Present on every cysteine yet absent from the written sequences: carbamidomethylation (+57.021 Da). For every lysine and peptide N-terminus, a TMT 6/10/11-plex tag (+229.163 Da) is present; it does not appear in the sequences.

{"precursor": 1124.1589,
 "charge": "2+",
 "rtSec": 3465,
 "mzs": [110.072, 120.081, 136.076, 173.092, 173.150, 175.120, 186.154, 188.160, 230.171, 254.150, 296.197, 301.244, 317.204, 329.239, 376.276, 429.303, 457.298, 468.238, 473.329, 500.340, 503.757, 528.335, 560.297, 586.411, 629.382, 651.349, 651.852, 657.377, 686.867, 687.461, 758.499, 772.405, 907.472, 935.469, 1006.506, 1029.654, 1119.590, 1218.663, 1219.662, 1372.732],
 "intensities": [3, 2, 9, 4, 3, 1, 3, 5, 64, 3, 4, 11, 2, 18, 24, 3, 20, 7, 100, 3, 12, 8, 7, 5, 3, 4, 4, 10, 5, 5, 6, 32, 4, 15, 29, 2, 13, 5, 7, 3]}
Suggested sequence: VQAEDYALVTAVATLPK
Match probability: 0.99
Competing matches: n/a
Formula: C97[13C]8H173N21[15N]2O30
Explained intensity: 86%
Source protein: Methionine--tRNA ligase, mitochondrial (Mars2, Q499X9)
Position in protein: 435-451
Taxon: Mus musculus
Observed mass: 2246.303 Da
Marked peaks: 473.329 [y2] | 230.171 [cleaved tag] | 772.405 [b5] | 1006.506 [b7] | 376.276 [y1] | 457.298 [b2] | 329.239 [b1] | 935.469 [b6] | 1119.590 [b8] | 301.244 [a1] | 657.377 [b4] | 136.076 [Y immonium] | 528.335 [b3] | 1219.662 [b9 M+1] | 758.499 [y5] | 1218.663 [b9] | 687.461 [y4] | 586.411 [y3] | 907.472 [a6] | 173.092 [internal TA] | 629.382 [a4] | 500.340 [a3] | 1372.732 [b11-H2O] | 429.303 [a2] | 1029.654 [y8]

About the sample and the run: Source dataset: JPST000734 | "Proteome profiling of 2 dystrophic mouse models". The sample under study is from Mus musculus. Conditions of this sample: strain: C57BL/6 background; material: tibialis anterior muscle; health: mixed: healthy and Duchenne muscular dystrophy models; time: 80 weeks of age; multiplexed genotypes: wild type, mdx, mdx52 (3 mice each); fraction: IEF fraction 41. Digest: trypsin. How were the spectra acquired? On Q Exactive, using HCD.